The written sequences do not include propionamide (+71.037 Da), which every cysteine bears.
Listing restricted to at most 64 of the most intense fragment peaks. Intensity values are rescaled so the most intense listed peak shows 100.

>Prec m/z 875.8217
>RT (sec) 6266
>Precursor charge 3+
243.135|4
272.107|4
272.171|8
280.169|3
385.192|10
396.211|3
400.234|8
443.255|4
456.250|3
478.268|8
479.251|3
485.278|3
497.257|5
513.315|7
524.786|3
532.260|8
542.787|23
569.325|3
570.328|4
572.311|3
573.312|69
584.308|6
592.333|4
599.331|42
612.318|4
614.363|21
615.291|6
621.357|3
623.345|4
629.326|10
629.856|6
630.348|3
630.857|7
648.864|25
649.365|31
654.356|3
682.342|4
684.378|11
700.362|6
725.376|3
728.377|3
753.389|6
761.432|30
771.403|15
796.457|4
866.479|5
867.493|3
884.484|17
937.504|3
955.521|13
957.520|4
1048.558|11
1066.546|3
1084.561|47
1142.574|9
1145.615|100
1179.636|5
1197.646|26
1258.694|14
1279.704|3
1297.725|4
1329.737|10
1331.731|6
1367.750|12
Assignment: LGSGSVQAALAELVALPCLFTLQPR, probability 90%
Theoretical neutral mass: 2624.4360 Da | Matched intensity: 66% | Cleavages seen: 16 of 24 | Residues the ladder does not order: L1-Q7, C18-L19, P24-R25
Assigned peaks: 272.171 y2, 400.234 y3, 513.315 y4, 614.363 y5, 761.432 y6, 1048.558 y8, 524.786 y8(2+), 1145.615 y9, 573.312 y9(2+), 1258.694 y10, 629.856 y10(2+), 1329.737 y11, 629.326 b7, 700.362 b8, 771.403 b9, 884.484 b10, 955.521 b11, 1084.561 b12, 1197.646 b13, 1367.750 b15, 753.389 b9-18, 866.479 b10-18, 937.504 b11-18, 1066.546 b12-18, 1179.636 b13-18, 1279.704 b14-17, 243.135 int(EL), 272.107 int(PC), 385.192 int(LPC), 532.260 int(PCLF)

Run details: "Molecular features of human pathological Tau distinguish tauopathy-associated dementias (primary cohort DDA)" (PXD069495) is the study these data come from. Taxon: Homo sapiens. Sample conditions: material: cerebral cortex; clinical group: chronic traumatic encephalopathy; extract: sarkosyl-insoluble fraction. The proteins were cleaved with trypsin. Data acquired on timsTOF Pro.